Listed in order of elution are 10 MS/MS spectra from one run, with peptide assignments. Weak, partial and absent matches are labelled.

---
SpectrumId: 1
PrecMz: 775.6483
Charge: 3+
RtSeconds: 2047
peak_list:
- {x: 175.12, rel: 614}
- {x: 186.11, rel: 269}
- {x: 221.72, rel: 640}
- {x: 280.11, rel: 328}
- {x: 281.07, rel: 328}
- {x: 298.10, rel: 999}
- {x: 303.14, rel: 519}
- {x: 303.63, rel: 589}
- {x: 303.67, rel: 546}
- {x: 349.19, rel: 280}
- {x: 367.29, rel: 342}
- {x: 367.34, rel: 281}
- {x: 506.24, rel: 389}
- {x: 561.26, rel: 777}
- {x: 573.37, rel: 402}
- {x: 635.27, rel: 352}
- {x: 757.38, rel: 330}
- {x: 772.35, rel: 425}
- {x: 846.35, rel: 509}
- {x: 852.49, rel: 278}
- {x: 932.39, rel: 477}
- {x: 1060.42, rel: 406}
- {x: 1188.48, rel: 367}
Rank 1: HC[+57.0215]FTSPDYQQQC[+57.0215]HEMAER selected as M+1
Reliability: 0.99
Theoretical neutral mass: 2322.9205 Da
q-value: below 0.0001
Peak labels: y1 = 175.12 | b2 = 298.10 | y4 = 506.24 | y5 = 635.27 | y6 = 772.35 | y13^2 = 846.35 | y7 = 932.39 | y8 = 1060.42 | y9 = 1188.48

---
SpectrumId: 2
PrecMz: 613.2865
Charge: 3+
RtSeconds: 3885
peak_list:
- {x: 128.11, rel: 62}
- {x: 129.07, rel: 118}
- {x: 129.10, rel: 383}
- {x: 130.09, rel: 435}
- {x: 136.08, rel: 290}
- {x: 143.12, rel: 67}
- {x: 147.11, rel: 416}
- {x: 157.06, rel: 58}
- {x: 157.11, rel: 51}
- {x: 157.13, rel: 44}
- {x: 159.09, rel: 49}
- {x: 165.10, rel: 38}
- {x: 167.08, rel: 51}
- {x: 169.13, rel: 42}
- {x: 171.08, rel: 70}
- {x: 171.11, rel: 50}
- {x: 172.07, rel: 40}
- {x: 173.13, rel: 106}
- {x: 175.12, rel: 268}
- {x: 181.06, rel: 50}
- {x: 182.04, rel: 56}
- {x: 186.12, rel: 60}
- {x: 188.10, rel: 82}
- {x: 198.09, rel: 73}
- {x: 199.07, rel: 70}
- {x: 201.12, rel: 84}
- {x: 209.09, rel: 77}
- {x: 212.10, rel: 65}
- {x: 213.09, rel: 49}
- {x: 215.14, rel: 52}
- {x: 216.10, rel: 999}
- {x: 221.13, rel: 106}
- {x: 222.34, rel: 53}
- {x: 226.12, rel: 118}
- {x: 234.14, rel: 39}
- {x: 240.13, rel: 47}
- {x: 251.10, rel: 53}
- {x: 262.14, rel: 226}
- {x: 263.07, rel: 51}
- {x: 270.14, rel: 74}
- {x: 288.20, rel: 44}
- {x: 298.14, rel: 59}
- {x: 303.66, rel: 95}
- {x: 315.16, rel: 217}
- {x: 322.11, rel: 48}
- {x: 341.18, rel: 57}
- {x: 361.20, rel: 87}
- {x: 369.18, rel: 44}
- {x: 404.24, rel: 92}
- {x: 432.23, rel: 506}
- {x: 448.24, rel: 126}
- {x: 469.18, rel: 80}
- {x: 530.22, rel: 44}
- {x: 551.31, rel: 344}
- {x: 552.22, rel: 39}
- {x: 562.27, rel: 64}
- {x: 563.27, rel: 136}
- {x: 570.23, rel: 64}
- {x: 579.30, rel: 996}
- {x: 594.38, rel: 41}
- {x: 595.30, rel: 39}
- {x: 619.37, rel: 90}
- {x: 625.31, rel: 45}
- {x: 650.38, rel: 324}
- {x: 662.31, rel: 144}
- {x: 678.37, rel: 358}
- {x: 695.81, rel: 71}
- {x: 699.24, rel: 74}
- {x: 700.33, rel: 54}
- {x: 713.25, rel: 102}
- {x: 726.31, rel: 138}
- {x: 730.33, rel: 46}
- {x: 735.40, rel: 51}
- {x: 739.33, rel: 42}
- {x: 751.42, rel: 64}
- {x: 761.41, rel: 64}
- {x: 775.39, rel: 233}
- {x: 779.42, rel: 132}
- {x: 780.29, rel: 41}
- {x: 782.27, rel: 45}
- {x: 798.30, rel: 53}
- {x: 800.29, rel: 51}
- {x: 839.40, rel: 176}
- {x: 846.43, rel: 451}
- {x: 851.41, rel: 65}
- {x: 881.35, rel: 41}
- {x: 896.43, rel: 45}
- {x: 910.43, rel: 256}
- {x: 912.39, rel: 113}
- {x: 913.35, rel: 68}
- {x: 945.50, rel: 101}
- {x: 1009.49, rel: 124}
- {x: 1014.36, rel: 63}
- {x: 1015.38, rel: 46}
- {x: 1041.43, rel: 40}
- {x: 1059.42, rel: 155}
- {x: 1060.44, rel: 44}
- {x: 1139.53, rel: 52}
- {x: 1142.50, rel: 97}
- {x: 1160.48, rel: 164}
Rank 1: RGFAFVTFD[-18.0106]DHDSVDK
Reliability: 0.45
Lower-ranked matches: RGFAFVTFDD[-18.0106]HDSVDK, 0.45; something unlisted, 0.10
Peak labels, assuming the first: y1-H2O = 129.10 | y1-NH3 = 130.09 | y1 = 147.11 | y2 = 262.14 | b3 = 361.20 | a4 = 404.24 | b4 = 432.23 | y4 = 448.24 | y9^2 = 530.22 | a5 = 551.31 | b5-NH3 = 562.27 | y5 = 563.27 | b5 = 579.30 | a6 = 650.38 | b6 = 678.37 | b12^2 = 695.81 | y6 = 700.33 | b13-H2O^2 = 730.33 | b13^2 = 739.33 | a7 = 751.42 | b7-H2O = 761.41 | b7 = 779.42 | y9-H2O = 1041.43 | y9 = 1059.42 | y10 = 1160.48

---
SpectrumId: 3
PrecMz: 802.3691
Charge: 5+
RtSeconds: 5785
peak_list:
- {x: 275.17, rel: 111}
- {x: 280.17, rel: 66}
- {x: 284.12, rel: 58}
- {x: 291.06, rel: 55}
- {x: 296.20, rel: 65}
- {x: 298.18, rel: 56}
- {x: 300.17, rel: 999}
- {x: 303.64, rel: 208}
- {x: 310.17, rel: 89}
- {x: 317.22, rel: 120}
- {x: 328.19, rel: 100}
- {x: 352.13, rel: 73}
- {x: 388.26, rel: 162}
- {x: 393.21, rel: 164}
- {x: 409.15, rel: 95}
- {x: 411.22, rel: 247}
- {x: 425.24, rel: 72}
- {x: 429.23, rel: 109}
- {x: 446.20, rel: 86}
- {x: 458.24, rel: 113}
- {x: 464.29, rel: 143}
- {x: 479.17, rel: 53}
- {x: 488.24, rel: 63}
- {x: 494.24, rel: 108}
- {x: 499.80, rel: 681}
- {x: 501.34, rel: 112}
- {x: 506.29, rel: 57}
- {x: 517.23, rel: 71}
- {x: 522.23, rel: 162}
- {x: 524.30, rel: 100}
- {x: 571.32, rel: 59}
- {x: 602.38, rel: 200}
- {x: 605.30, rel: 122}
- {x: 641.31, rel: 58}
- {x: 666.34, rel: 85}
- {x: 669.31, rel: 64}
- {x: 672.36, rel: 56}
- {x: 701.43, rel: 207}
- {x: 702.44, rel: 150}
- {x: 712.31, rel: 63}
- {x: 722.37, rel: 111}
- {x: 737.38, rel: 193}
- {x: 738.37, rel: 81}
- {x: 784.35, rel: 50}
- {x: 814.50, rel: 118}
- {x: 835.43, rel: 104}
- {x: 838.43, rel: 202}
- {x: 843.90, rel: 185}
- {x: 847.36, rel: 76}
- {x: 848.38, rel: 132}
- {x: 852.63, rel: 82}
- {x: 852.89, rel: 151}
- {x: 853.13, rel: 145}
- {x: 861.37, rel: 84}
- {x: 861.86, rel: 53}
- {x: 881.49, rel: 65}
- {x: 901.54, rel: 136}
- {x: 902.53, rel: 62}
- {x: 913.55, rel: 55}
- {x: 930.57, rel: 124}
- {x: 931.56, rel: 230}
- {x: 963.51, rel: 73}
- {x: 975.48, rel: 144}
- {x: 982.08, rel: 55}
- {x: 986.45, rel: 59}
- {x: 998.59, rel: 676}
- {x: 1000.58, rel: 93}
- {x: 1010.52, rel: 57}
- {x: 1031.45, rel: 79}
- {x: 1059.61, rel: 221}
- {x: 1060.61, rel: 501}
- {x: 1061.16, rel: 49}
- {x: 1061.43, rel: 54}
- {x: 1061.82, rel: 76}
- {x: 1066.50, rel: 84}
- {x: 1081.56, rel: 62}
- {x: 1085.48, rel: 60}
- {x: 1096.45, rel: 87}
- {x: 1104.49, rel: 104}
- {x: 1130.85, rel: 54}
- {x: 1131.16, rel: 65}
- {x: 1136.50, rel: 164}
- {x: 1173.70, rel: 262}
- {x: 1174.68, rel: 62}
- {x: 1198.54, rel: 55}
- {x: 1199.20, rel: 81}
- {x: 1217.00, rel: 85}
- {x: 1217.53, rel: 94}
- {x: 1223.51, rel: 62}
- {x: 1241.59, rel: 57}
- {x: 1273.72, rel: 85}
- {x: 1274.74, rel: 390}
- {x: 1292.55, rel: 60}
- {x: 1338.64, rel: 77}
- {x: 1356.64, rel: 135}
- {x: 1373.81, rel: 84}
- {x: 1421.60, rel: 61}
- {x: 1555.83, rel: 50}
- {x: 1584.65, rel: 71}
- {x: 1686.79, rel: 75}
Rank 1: LWLGEPEGTATDRWYDEYHPEEDLQHTASDFVAK selected as M+2
Reliability: 0.90
Theoretical neutral mass: 4004.8129 Da
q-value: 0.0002
Peak labels: b2 = 300.17 | y3 = 317.22 | y4 = 464.29 | y9^2 = 488.24 | y6 = 666.34 | y7 = 737.38 | y8 = 838.43 | y15^2 = 843.90 | y9 = 975.48 | y27^3 = 1061.16 | y29^3 = 1136.50 | y31^3 = 1198.54 | y15 = 1686.79

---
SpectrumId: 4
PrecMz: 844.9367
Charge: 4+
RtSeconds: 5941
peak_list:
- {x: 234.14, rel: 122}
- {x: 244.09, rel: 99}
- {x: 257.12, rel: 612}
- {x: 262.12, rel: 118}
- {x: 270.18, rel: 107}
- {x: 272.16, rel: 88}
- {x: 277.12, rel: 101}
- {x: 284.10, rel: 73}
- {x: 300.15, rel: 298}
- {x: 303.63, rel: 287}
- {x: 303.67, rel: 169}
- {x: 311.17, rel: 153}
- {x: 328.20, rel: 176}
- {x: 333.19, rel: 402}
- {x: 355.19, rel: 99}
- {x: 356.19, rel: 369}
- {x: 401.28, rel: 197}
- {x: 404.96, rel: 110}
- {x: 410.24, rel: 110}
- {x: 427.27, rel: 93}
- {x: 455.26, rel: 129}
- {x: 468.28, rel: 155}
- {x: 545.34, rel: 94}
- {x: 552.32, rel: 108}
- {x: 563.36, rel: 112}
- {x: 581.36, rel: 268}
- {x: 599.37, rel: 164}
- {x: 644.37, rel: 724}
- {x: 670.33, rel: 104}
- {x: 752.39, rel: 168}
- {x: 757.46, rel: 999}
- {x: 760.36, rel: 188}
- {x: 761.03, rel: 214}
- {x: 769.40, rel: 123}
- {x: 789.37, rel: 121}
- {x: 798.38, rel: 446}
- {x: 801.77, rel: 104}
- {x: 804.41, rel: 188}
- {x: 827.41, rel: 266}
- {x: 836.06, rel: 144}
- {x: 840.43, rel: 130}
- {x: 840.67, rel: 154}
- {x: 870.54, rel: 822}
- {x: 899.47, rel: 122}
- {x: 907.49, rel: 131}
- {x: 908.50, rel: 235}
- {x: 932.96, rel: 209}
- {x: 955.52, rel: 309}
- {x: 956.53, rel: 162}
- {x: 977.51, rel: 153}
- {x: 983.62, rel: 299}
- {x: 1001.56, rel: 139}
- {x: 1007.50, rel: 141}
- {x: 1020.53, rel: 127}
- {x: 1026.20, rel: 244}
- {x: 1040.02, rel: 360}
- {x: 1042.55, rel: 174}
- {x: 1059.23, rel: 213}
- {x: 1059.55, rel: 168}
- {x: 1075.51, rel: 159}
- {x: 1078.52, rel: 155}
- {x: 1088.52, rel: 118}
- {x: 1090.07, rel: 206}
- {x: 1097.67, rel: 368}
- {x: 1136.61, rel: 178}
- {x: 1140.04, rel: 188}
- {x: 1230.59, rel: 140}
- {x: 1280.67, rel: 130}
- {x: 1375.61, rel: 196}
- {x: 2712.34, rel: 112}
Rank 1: AEVFNALDDDREPRPSLSHENLLINELIR selected as M+1
Reliability: 0.90
Theoretical neutral mass: 3374.7219 Da
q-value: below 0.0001
Peak labels: a3 = 272.16 | b3 = 300.15 | y3 = 401.28 | y7-NH3^2 = 427.27 | y11^3 = 455.26 | y5 = 644.37 | y6 = 757.46 | b20^3 = 760.36 | b21^3 = 798.38 | b22^3 = 836.06 | p-NH3^4 = 840.43 | y7 = 870.54 | y8 = 983.62 | y26^3 = 1026.20 | y27^3 = 1059.23 | b19^2 = 1075.51 | y9 = 1097.67 | b20^2 = 1140.04 | b12 = 1375.61

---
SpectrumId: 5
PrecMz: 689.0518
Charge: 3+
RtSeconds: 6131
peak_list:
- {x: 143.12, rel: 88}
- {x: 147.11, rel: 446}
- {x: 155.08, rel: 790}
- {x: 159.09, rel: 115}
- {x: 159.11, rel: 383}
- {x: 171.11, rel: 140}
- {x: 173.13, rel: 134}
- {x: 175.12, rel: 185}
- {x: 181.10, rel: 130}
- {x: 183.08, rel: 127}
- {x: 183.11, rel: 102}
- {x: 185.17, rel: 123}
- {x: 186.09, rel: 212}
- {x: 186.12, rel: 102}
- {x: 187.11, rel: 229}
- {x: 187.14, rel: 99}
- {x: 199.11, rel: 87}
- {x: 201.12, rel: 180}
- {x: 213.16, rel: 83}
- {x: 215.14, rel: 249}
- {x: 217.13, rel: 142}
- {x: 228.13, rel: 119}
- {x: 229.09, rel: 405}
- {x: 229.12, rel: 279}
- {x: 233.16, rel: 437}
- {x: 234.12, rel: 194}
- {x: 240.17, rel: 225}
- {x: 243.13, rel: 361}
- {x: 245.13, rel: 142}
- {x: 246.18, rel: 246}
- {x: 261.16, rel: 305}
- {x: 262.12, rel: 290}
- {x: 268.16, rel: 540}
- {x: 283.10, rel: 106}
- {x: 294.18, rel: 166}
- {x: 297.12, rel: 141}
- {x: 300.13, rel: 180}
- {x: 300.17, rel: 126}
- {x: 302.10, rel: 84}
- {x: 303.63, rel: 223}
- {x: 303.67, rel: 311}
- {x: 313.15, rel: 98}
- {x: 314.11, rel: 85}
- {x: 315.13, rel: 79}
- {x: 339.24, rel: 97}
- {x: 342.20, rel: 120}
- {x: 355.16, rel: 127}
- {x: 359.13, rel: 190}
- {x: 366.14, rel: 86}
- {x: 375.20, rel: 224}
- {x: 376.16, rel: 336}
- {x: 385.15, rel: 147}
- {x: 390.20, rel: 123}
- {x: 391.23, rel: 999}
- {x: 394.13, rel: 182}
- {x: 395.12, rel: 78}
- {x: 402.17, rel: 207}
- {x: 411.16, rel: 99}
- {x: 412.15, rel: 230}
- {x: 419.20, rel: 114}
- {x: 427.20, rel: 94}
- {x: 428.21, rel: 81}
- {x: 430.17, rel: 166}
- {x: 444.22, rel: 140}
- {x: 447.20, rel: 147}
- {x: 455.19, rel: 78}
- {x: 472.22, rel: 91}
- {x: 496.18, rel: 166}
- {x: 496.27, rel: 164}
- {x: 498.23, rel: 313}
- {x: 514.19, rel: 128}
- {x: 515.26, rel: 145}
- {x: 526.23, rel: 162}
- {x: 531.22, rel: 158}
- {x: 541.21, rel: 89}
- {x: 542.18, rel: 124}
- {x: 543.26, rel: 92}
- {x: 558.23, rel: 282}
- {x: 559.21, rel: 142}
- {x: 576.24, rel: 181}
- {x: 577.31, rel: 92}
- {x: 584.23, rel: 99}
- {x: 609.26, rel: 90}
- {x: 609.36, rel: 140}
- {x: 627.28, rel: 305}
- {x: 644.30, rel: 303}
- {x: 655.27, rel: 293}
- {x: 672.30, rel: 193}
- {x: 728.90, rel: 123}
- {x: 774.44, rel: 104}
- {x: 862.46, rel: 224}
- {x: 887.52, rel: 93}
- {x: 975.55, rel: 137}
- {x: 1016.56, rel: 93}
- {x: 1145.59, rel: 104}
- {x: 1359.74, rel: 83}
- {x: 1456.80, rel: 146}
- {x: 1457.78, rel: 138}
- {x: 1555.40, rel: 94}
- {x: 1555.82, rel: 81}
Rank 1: PGIVELPTLEELK[+57.0215]VDEVK
Reliability: 0.65
Lower-ranked matches: something unlisted, 0.35
Peak labels: y1 = 147.11 | b2 = 155.08 | a3 = 240.17 | y2 = 246.18 | b3 = 268.16 | b5 = 496.27 | b6 = 609.36 | y12^2 = 728.90 | y6 = 774.44 | y7 = 887.52 | y17-H2O^2 = 975.55 | y8 = 1016.56 | y9 = 1145.59 | y11 = 1359.74 | y12 = 1456.80

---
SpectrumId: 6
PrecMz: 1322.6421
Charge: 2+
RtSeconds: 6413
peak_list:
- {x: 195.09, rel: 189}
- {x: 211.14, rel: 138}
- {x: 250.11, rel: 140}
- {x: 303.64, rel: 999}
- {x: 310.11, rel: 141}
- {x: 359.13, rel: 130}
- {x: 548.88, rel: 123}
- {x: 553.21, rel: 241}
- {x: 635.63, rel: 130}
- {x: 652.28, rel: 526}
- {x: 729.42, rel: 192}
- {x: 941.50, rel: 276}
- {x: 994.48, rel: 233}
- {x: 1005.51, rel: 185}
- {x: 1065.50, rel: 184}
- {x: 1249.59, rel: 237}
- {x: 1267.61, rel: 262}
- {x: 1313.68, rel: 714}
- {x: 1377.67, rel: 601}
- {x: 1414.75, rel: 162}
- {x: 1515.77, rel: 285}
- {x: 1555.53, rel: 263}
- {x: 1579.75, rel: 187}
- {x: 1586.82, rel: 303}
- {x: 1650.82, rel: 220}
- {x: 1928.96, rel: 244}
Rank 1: GHN[+0.9840]GWVTQIATTPQFPDM[+15.9949]ILSASR
Reliability: 0.90
Theoretical neutral mass: 2643.2751 Da
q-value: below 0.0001
Peak labels: b2 = 195.09 | b3 = 310.11 | b5 = 553.21 | b6 = 652.28 | y7-CH4SO = 729.42 | y9-CH4SO = 941.50 | b9 = 994.48 | y9 = 1005.51 | b10 = 1065.50 | b12-H2O = 1249.59 | b12 = 1267.61 | y12-CH4SO = 1313.68 | y12 = 1377.67 | y14-CH4SO = 1515.77 | y15-CH4SO = 1586.82 | y15 = 1650.82

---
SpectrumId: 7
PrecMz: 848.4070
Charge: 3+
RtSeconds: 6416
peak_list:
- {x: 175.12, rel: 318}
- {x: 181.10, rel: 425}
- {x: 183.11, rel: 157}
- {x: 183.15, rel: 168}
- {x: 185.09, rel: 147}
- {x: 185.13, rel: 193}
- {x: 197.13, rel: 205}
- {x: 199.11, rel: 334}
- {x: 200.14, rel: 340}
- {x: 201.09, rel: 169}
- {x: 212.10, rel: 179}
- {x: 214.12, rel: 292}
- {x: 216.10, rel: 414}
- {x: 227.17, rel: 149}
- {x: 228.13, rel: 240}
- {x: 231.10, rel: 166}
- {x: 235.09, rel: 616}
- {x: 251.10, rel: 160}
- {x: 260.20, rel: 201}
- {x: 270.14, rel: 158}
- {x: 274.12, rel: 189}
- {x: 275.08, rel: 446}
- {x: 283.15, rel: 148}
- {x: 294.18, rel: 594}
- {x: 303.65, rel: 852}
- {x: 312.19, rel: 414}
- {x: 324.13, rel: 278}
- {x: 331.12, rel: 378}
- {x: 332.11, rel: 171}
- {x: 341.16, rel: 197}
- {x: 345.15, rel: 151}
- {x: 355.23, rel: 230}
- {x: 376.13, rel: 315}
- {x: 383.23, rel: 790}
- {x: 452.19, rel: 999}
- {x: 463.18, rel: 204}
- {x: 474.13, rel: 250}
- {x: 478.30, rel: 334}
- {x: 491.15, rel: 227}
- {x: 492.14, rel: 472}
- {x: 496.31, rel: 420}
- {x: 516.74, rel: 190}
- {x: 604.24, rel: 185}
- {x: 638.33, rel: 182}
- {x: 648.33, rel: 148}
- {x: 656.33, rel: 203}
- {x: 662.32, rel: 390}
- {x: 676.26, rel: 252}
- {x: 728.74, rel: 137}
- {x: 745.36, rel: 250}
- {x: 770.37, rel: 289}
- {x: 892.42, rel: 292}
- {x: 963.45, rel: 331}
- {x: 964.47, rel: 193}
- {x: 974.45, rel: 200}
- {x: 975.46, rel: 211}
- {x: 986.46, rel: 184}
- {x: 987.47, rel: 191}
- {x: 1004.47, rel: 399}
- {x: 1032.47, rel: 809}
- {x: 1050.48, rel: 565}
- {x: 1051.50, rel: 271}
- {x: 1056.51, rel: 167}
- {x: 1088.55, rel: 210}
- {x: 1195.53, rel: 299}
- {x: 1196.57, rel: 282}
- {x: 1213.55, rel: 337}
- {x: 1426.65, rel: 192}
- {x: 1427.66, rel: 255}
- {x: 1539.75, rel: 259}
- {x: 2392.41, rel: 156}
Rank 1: ADHQPLTEASYVNLPTIALC[+57.0215]NTD
Reliability: 0.90
Theoretical neutral mass: 2542.2010 Da
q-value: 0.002
Specificity: one end was not made by the enzyme
Peak labels: internal PT-H2O = 181.10 | internal IA = 185.13 | internal PT = 199.11 | internal NL-CO = 200.14 | internal EA = 201.09 | internal VN = 214.12 | internal NT = 216.10 | internal NL = 228.13 | internal TE = 231.10 | y2 = 235.09 | internal SY = 251.10 | internal LC[+57.0215] = 274.12 | internal C[+57.0215]N = 275.08 | internal PLT-H2O = 294.18 | internal PLT = 312.19 | b3 = 324.13 | y3-H2O = 331.12 | y3-NH3 = 332.11 | internal ALC[+57.0215] = 345.15 | internal C[+57.0215]NT = 376.13 | b4 = 452.19 | y4-H2O = 491.15 | y4-NH3 = 492.14 | internal PTIAL = 496.31 | b10-H2O^2 = 516.74 | y5-H2O = 604.24 | b6 = 662.32 | y6-NH3 = 676.26 | b7-H2O = 745.36 | b14^2 = 770.37 | b8 = 892.42 | b9 = 963.45 | y9-H2O = 986.46 | y9-H2O+i = 987.47 | y9 = 1004.47 | b10-H2O = 1032.47 | b10 = 1050.48 | b11-H2O = 1195.53 | b22-H2O^2 = 1196.57 | b11 = 1213.55 | b13 = 1426.65 | b13+i = 1427.66 | b14 = 1539.75

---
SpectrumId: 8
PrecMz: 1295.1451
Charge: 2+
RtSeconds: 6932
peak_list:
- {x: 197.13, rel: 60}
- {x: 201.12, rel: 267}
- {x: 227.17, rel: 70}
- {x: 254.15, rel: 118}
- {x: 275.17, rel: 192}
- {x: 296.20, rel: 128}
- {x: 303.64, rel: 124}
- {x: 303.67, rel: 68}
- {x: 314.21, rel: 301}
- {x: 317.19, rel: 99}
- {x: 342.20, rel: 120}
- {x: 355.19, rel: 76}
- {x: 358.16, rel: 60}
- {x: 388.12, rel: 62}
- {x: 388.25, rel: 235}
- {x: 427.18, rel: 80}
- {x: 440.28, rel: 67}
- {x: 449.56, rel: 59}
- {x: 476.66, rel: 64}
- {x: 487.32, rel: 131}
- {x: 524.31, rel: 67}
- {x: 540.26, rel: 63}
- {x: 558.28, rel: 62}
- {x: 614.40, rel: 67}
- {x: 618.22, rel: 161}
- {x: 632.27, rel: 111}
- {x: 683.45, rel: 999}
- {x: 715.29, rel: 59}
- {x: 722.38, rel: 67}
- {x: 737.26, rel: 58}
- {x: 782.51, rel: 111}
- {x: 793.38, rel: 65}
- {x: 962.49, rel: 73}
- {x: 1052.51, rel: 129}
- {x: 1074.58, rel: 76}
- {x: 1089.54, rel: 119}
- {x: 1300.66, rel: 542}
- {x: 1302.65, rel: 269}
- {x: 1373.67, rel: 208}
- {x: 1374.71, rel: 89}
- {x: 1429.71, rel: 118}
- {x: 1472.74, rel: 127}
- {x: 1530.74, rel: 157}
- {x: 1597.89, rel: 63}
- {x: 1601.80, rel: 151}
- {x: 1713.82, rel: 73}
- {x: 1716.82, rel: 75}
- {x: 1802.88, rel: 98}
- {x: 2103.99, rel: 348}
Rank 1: LASLTPGFSGADVANVC[+57.0215]N[+0.9840]EAALIAAR
Reliability: 0.80
Lower-ranked matches: something unlisted, 0.20
Peak labels: b3-H2O = 254.15 | y3 = 317.19 | y6 = 614.40 | y21^2 = 1052.51 | y10 = 1089.54 | y12 = 1302.65 | y13 = 1373.67 | y14 = 1472.74 | y18 = 1802.88 | y21 = 2103.99

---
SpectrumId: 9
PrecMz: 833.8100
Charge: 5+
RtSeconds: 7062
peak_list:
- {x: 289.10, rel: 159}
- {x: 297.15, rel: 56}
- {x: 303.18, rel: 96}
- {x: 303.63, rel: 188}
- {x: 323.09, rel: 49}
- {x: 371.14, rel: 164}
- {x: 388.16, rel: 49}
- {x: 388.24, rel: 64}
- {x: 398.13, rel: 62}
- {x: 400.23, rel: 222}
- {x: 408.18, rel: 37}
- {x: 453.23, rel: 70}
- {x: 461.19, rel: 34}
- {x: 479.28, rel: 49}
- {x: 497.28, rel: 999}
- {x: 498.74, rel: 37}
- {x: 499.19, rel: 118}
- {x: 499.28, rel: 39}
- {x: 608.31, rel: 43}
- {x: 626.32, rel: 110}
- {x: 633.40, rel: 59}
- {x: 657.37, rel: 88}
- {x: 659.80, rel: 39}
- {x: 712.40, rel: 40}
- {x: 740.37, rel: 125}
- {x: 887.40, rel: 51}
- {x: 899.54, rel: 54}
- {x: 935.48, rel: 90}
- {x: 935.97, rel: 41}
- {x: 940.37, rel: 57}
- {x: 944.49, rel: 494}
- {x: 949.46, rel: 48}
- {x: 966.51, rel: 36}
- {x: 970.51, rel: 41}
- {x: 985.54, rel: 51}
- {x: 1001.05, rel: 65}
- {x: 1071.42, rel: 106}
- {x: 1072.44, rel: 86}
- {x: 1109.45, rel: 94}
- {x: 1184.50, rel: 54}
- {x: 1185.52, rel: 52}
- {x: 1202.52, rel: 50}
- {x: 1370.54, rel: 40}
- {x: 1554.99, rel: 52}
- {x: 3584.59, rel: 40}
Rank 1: EGNDLYHEMIESGVINLKDATSKVALVYGQM[+15.9949]NEPPGAR selected as M+3
Reliability: 0.55
Lower-ranked matches: something unlisted, 0.45
Peak labels: y3 = 303.18 | b4-H2O = 398.13 | y4 = 400.23 | y5 = 497.28 | y6-H2O = 608.31 | y6 = 626.32 | y7 = 740.37 | y8 = 887.40 | b8-H2O = 940.37 | y27^3 = 944.49 | b9-H2O = 1071.42 | b10-H2O = 1184.50 | b10 = 1202.52

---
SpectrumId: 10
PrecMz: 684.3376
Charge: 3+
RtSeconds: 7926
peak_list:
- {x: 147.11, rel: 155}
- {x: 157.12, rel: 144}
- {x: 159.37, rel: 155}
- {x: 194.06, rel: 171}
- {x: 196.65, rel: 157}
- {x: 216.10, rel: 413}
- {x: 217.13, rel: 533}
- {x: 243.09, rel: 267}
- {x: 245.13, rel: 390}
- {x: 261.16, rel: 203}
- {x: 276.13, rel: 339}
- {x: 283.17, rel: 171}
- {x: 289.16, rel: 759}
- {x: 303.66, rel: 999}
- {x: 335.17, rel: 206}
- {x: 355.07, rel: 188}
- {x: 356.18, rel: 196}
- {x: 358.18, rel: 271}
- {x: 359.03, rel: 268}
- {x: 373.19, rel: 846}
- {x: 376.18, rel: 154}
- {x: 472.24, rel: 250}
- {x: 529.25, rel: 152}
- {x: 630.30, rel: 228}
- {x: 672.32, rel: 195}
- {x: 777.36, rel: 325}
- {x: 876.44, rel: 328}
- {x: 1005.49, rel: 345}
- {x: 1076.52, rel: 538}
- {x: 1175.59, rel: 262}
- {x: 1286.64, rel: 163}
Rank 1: [+27.9949]-FLSQPFQVAEVFTGHMGK
Reliability: 0.90
Theoretical neutral mass: 2049.9982 Da
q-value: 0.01
Peak labels: y1 = 147.11 | internal SQ = 216.10 | internal PF-CO = 217.13 | internal PF = 245.13 | a2 = 261.16 | internal FQ = 276.13 | b2 = 289.16 | y3 = 335.17 | b3-H2O = 358.18 | internal QPF = 373.19 | b3 = 376.18 | y4 = 472.24 | y5 = 529.25 | y6 = 630.30 | y7 = 777.36 | b7 = 876.44 | y9 = 1005.49 | y10 = 1076.52 | b10 = 1175.59 | y12-NH3 = 1286.64

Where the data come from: The study's record names Caenorhabditis elegans and Homo sapiens. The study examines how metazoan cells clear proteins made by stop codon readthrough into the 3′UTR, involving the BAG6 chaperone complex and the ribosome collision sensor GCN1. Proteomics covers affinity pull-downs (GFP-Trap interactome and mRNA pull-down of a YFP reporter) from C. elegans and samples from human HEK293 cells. Protein digestion was performed with trypsin. Spectra were acquired by HCD fragmentation; the instrument was Q Exactive HF.